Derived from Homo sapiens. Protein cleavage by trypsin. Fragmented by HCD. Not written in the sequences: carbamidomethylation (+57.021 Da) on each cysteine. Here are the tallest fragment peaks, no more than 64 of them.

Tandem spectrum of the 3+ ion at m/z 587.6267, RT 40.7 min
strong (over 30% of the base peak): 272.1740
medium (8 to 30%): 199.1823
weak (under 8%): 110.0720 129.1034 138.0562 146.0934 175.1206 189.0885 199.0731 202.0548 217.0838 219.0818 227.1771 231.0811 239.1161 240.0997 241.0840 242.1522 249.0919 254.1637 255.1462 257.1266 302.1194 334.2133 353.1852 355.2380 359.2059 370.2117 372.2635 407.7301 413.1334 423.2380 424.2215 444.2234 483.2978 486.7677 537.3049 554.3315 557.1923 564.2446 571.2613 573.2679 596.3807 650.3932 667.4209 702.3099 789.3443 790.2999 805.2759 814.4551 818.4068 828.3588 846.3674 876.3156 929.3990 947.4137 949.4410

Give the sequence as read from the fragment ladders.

The uncharged mass of the precursor at m/z 587.6267 (3+) is 1759.858 Da.

The y ions, taken from the C-terminus, build up from water plus a proton (19.018):
y1 175.1206: +156.1028 = R
y2 272.1740: +97.0534 = P
y4 444.2234: +172.0494 = perhaps D + G (order unknown)
y5 573.2679: +129.0445 = E
y6 702.3099: +129.0420 = E
y7 789.3443: +87.0344 = S
y8 846.3674: +57.0231 = G
y9 947.4137: +101.0463 = T
From the final y ion to the whole peptide (MH+): 813.45 = a stretch of undetermined residues

b ladder, read from the N-terminal end, beginning with a proton (1.007):
b2 227.1771: +226.1698 = maybe L/I + L/I
b3 355.2380: +128.0609 = Q
b4 483.2978: +128.0598 = Q
b5 596.3807: +113.0829 = L/I
b6 667.4209: +71.0402 = A
b7 814.4551: +147.0342 = M(+15.99)

Together the steps give [gap 226.1698]QQLAM(+15.99)TGSEE[gap 172.0494]PR, with each open stretch written as its mass. Any L could be I.

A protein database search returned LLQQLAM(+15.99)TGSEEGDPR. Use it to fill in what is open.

LL accounts for the 226.1698 gap (calc. 226.168).
GD accounts for the 172.0494 gap (calc. 172.048).
Total: 1759.841 Da calculated, 1759.858 Da from the precursor.

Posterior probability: 0.99
Matched peaks: 175.1206 = y1 | 189.0885 = int(SE-28) | 199.0731 = int(SE-18) | 199.1823 = a2 | 217.0838 = int(SE) | 219.0818 = int(AM(+15.99)) | 227.1771 = b2 | 231.0811 = int(M(+15.99)T-18) | 242.1522 = int(LQ) | 249.0919 = int(M(+15.99)T) | 254.1637 = y2-18 | 255.1462 = y2-17 | 257.1266 = int(QQ) | 272.1740 = y2 | 355.2380 = b3 | 370.2117 = int(LQQ) | 444.2234 = y4 | 483.2978 = b4 | 573.2679 = y5 | 596.3807 = b5 | 650.3932 = b6-17 | 667.4209 = b6 | 702.3099 = y6 | 789.3443 = y7 | 814.4551 = b7 | 828.3588 = y8-18 | 846.3674 = y8 | 929.3990 = y9-18 | 947.4137 = y9